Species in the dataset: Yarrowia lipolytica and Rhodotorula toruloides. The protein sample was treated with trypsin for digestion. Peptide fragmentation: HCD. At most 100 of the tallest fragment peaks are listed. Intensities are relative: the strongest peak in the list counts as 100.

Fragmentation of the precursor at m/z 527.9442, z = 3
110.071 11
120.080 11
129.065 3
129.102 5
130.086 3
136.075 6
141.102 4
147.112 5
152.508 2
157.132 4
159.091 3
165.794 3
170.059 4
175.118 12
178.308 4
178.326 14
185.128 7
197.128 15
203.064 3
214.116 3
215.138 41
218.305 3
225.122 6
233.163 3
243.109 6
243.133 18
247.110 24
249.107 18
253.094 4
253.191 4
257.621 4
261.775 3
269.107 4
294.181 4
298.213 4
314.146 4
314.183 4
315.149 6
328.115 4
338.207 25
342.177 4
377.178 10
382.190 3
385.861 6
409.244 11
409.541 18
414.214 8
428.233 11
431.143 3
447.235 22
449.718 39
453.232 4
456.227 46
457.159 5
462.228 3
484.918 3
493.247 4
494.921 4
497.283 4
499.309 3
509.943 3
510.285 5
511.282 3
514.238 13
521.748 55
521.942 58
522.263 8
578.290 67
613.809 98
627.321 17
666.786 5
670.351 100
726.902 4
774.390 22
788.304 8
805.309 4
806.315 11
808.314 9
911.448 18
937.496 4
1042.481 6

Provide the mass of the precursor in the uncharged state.
1580.811 Da, obtained as 3 × (m/z − 1.00728).

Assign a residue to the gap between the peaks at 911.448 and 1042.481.
Between the peaks lies a gap of 131.033, matching methionine (M), for which the residue mass is 131.040.

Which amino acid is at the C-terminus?
R = arginine.

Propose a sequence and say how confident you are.
ELLALMHFLHSDR, probability 99%

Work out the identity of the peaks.
110.071 → H immonium
120.080 → F immonium
157.132 → internal LA-CO
175.118 → y1
185.128 → internal LA
203.064 → internal SD
215.138 → a2
225.122 → b2-H2O
243.133 → b2
249.107 → y4-NH3++
257.621 → y4++
269.107 → internal MH
298.213 → internal LLA
338.207 → b3-H2O
377.178 → y3
382.190 → internal LMH
409.244 → b4-H2O
409.541 → y10+++
447.235 → y11+++
456.227 → y7++
514.238 → y4
521.748 → y8++
521.942 → prec-H2O+++
578.290 → y9++
613.809 → y10++
627.321 → y5
670.351 → y11++
774.390 → y6
911.448 → y7
937.496 → b8-H2O
1042.481 → y8